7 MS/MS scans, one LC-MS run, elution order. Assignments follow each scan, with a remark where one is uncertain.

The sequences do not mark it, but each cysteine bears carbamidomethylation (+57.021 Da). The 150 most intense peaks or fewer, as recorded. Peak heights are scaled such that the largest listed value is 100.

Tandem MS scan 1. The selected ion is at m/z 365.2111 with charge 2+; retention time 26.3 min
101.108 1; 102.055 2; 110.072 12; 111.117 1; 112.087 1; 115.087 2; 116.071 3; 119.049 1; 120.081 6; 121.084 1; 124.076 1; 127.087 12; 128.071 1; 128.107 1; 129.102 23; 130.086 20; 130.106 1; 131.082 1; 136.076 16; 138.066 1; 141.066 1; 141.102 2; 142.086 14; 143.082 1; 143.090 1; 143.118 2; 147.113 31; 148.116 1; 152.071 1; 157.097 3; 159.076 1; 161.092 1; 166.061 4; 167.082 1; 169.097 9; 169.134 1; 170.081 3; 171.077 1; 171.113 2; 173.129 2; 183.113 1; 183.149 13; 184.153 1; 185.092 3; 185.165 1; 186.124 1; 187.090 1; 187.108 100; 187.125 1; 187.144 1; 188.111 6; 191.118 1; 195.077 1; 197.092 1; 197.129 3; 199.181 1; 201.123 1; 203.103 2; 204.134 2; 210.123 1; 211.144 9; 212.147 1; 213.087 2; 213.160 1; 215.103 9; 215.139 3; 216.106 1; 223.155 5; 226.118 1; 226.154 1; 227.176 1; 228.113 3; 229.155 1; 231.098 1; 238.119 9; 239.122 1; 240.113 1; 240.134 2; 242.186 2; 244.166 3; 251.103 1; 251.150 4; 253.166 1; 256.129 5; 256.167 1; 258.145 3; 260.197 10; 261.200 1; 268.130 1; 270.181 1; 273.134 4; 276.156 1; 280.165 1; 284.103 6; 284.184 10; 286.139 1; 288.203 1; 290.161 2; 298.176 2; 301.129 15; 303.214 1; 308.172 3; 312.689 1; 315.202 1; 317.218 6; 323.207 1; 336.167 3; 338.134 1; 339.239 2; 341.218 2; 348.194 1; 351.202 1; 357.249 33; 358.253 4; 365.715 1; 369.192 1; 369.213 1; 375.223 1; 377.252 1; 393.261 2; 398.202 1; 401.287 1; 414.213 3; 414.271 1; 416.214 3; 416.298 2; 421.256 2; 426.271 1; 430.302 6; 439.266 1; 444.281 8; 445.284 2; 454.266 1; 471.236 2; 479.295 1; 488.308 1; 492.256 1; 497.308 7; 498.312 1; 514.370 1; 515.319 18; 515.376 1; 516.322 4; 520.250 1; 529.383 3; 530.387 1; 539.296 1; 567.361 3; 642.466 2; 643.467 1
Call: DVASPLK (0.85)
Peak annotations: 101.108 = imm. K; 129.102 = y1-H2O; 130.086 = y1-NH3; 130.106 = y1-H2O 13C; 131.082 = internal-AS-CO; 141.066 = internal-AS-H2O; 143.118 = internal-VA-CO; 147.113 = y1; 148.116 = y1 13C; 157.097 = internal-SP-CO; 159.076 = internal-AS; 167.082 = internal-SP-H2O; 171.113 = internal-VA; 183.149 = internal-PL-CO; 184.153 = internal-PL-CO 13C; 185.092 = internal-SP; 187.108 = a2; 188.111 = a2 13C; 197.092 = b2-H2O; 211.144 = internal-PL; 212.147 = internal-PL 13C; 215.103 = b2; 216.106 = b2 13C; 238.119 = internal-ASP-H2O; 239.122 = internal-ASP-H2O 13C; 242.186 = y2-H2O; 256.129 = internal-ASP; 258.145 = a3; 260.197 = y2; 261.200 = y2 13C; 268.130 = b3-H2O; 280.165 = internal-SPL-H2O; 286.139 = b3; 298.176 = internal-SPL; 339.239 = y3-H2O; 357.249 = y3; 358.253 = y3 13C; 369.213 = internal-ASPL; 426.271 = y4-H2O; 444.281 = y4; 445.284 = y4 13C; 497.308 = y5-H2O; 498.312 = y5-H2O 13C; 515.319 = y5; 516.322 = y5 13C

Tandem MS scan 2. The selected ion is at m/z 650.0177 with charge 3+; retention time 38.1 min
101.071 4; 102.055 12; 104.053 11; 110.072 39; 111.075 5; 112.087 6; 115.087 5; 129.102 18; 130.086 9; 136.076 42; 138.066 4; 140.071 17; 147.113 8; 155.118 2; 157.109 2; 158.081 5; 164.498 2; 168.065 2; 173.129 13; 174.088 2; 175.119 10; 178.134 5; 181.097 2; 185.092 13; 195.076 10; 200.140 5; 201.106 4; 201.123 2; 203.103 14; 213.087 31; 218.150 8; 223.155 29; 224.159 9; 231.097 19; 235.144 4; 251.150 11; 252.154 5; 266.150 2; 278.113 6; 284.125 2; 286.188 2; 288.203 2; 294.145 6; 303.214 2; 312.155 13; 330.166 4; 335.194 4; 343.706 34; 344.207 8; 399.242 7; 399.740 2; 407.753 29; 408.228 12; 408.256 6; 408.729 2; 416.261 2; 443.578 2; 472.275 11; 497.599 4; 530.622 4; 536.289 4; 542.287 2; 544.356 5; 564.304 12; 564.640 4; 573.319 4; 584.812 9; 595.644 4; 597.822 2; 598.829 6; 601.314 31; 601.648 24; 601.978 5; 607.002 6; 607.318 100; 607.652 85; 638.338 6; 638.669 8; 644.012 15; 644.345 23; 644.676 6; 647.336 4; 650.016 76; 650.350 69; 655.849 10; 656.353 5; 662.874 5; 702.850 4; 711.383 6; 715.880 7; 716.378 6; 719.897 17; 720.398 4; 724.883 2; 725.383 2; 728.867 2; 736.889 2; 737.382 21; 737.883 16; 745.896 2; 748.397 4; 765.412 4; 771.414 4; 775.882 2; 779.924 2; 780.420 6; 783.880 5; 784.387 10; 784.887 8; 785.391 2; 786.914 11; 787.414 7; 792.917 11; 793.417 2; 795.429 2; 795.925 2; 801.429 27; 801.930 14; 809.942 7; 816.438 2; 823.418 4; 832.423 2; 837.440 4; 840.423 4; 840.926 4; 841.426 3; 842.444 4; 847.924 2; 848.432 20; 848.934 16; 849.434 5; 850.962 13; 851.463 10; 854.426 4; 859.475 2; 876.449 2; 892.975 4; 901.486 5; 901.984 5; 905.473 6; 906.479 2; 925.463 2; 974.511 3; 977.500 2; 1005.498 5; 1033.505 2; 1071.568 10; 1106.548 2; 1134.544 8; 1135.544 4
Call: unidentified

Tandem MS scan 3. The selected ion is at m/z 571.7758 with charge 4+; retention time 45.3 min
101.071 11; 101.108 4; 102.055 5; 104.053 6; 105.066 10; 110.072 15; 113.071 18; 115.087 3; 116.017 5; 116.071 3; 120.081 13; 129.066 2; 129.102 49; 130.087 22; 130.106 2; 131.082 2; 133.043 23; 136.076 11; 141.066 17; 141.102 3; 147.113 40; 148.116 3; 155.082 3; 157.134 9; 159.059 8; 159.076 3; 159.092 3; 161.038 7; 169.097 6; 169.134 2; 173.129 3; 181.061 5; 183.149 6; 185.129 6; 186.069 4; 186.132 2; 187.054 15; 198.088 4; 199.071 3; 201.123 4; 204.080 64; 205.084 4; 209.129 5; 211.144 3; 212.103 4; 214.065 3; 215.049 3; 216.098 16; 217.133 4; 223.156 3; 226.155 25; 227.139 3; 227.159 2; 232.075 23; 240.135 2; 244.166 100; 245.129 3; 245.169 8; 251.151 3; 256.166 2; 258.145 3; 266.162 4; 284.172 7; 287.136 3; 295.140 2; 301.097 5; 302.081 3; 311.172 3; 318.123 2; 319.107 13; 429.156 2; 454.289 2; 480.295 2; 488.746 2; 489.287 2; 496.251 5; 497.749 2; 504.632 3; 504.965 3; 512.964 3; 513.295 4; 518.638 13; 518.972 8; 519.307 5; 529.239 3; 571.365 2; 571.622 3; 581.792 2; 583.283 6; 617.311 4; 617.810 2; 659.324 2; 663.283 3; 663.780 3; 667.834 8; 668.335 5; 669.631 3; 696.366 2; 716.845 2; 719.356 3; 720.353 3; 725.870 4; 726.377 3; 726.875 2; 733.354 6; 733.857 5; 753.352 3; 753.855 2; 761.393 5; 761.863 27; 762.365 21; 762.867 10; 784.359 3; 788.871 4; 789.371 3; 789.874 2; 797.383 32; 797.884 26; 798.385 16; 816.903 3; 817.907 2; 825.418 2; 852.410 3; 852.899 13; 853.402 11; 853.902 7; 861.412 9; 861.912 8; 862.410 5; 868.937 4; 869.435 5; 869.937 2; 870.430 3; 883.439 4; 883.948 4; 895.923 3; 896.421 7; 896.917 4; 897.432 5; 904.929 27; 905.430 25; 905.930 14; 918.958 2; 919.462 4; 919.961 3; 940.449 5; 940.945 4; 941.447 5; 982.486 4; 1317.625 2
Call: no peptide assigned

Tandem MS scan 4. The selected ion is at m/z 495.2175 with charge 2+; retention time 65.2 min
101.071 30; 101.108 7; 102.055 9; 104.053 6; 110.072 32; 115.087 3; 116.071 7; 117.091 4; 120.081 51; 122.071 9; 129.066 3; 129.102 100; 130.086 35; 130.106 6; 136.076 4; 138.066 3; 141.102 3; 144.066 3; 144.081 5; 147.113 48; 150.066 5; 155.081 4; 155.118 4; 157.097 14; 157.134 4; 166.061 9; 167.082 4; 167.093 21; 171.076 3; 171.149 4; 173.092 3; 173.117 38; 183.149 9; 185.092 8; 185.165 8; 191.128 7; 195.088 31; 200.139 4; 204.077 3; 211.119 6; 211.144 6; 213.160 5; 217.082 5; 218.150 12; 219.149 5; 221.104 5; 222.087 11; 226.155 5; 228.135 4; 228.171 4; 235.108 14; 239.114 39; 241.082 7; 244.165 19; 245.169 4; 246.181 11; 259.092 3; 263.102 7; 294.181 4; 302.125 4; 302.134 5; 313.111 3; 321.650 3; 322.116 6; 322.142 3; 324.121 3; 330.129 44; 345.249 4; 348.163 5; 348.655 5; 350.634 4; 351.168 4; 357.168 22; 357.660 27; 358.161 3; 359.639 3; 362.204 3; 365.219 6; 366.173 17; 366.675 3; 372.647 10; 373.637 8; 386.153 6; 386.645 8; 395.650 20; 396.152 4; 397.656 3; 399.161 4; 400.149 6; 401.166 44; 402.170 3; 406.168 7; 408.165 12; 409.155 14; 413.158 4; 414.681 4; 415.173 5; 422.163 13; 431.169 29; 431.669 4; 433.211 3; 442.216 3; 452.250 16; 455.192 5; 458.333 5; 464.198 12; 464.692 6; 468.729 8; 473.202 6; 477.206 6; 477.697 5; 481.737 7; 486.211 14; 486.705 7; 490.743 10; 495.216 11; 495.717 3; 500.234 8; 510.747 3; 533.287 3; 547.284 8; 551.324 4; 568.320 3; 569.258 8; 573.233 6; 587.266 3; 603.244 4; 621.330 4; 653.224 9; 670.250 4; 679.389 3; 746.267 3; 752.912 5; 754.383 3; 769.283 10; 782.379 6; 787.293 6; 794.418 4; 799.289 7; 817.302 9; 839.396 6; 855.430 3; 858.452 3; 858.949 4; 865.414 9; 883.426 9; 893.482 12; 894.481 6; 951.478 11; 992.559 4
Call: no confident match

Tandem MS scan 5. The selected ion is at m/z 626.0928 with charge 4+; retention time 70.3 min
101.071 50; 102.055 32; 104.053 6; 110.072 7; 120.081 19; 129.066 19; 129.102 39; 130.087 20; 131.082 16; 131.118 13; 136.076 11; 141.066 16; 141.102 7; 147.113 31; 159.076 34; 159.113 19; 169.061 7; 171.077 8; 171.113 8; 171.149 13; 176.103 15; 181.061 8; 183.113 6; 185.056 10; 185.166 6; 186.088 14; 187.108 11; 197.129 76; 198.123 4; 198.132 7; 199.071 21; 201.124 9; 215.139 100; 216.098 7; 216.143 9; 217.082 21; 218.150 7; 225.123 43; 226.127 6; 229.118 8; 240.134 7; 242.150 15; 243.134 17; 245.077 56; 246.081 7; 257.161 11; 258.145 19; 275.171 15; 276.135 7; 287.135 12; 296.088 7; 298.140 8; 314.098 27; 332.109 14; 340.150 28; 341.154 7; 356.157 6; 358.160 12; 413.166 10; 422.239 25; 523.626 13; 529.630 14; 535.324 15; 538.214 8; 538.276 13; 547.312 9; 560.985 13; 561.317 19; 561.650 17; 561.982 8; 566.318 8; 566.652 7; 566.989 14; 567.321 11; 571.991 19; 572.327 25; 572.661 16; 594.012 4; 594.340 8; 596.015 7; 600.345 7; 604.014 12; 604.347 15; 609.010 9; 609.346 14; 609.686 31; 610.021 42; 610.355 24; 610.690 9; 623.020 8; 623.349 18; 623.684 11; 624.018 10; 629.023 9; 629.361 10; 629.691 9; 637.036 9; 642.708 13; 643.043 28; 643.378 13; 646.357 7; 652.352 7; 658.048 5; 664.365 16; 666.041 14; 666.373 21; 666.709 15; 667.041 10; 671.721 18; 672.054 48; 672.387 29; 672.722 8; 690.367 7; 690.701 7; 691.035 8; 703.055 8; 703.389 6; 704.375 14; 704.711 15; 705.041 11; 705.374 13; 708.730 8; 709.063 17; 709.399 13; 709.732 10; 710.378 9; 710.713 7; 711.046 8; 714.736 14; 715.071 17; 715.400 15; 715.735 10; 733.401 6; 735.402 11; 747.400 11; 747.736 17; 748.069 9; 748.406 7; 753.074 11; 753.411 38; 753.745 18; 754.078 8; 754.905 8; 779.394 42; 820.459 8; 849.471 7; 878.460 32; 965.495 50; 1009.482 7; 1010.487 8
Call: unidentified
Seems to contain ions of: TGQSVDELFQK, charge 2, m/z 626.32; its peaks: 147.113 = y1; 159.076 = b2; 275.171 = y2; 287.135 = b3; 422.239 = y3; 535.324 = y4; 664.365 = y5; 779.394 = y6; 878.460 = y7; 965.495 = y8

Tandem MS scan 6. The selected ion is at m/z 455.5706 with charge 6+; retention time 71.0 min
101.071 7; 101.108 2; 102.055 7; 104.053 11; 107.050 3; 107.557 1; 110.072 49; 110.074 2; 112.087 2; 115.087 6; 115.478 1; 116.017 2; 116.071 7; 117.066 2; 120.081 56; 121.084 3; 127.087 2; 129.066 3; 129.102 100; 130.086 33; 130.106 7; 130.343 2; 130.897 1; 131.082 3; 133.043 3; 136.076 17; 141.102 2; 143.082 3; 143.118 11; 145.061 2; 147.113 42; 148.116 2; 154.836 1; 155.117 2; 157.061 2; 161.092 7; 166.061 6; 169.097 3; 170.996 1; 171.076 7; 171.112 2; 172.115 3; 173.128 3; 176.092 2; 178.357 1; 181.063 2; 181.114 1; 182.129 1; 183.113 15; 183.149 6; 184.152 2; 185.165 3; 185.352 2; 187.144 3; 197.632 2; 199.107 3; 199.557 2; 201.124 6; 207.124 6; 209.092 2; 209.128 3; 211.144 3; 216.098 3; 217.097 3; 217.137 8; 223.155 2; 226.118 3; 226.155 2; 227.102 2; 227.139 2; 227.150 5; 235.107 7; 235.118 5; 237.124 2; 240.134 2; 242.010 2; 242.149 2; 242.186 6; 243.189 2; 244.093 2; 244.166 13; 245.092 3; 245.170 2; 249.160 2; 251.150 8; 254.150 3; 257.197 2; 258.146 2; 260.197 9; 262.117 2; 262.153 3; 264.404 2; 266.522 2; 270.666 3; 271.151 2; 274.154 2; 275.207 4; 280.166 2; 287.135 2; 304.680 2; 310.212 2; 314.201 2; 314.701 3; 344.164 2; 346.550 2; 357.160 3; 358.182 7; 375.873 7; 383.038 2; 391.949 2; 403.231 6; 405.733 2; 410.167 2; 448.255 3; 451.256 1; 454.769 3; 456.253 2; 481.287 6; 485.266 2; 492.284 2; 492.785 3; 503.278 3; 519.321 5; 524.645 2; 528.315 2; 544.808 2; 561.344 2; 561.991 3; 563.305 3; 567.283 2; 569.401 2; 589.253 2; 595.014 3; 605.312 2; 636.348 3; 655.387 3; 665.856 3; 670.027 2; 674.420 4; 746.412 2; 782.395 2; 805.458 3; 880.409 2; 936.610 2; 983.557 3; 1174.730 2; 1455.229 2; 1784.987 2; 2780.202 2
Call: unidentified

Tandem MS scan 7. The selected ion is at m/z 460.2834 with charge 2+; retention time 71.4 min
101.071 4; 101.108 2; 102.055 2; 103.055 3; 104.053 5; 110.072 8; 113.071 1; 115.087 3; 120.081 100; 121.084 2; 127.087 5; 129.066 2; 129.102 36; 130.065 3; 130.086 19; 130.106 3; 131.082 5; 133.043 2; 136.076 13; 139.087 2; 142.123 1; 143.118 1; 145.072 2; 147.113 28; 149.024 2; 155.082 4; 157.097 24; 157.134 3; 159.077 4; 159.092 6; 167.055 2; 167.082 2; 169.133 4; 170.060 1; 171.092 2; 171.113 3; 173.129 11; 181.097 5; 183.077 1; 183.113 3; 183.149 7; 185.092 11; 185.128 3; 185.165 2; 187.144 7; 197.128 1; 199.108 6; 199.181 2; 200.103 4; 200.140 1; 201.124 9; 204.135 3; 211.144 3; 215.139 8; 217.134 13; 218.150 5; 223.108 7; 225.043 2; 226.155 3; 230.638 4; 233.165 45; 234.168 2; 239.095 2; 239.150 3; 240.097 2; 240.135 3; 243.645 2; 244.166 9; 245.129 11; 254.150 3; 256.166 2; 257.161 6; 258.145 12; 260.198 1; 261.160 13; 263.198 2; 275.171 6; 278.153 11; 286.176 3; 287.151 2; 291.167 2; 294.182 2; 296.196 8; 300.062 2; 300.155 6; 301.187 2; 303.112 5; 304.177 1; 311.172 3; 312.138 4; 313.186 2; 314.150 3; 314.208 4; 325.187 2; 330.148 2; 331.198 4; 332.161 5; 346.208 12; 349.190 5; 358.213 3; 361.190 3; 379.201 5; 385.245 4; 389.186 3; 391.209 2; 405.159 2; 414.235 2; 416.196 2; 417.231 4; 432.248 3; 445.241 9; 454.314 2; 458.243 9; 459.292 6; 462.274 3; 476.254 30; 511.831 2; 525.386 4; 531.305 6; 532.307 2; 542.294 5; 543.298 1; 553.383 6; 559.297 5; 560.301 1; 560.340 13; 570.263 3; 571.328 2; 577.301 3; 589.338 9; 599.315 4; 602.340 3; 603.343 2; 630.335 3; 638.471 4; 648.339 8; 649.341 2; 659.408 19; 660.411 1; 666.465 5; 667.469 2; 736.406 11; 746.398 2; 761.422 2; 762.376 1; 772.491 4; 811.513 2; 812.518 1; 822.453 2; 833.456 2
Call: FLVTLAQK (0.90)
Peak annotations: 101.071 = imm. Q; 101.108 = imm. K; 120.081 = imm. F; 121.084 = imm. F 13C; 129.102 = y1-H2O; 130.086 = y1-NH3; 130.106 = y1-H2O 13C; 147.113 = y1; 233.165 = a2; 234.168 = a2 13C; 257.161 = y2-H2O; 258.145 = y2-NH3; 261.160 = b2; 275.171 = y2; 286.176 = internal-TLA; 296.196 = internal-LVT-H2O; 313.186 = internal-LAQ; 314.208 = internal-LVT; 346.208 = y3; 385.245 = internal-VTLA; 414.235 = internal-TLAQ; 560.340 = y5; 659.408 = y6; 660.411 = y6 13C; 772.491 = y7
Apparently also in the isolation window: SPFLPTMK, charge 2, m/z 460.75; its peaks: 185.092 = b2; 278.153 = y2; 332.161 = b3; 379.201 = y3; 445.241 = b4; 476.254 = y4; 542.294 = b5; 589.338 = y5; 736.406 = y6; 833.456 = y7

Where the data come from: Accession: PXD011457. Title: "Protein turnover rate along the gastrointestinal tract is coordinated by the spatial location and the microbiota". The sample derives from Mus musculus. Epithelial cells were lysed in boiling SDS buffer, digested with LysC by FASP and fractionated by SAX into pH fractions. Mucus samples were prepared by FASP with guanidinium chloride. Analysis was by nanoLC-MS/MS on a Q Exactive. Fragmentation was carried out by HCD.